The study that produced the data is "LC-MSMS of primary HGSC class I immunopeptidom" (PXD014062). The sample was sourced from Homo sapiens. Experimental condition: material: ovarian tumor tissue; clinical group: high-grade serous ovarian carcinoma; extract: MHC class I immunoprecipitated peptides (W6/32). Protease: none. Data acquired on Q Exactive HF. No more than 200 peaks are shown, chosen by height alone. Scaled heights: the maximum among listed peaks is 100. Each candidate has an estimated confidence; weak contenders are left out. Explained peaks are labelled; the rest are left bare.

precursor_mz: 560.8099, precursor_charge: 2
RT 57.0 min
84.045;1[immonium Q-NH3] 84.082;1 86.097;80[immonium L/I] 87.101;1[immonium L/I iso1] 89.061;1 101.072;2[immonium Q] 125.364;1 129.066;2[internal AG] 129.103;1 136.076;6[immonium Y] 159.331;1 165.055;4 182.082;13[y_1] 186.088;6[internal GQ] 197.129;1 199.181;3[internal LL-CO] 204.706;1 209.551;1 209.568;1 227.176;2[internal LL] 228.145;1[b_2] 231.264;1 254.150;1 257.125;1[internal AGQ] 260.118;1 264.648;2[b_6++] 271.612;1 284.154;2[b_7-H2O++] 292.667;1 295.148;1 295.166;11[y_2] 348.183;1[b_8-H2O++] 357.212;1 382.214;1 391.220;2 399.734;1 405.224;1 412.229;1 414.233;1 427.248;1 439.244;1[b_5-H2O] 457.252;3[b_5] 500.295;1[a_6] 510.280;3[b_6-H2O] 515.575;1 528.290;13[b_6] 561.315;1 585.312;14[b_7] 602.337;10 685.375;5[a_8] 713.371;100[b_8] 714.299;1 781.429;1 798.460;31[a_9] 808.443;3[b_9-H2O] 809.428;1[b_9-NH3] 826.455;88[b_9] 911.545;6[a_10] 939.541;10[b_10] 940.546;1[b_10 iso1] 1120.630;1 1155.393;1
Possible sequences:
1. RAAGTAGQLLY | 99%
Calculated mass: 1119.6037 Da | Precursor mass error: +1.4 ppm | Backbone bonds with an ion: 7 of 10 | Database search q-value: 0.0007 | Source protein: ETS homologous factor (EHF, Q9NZC4) | Protein positions: 95-105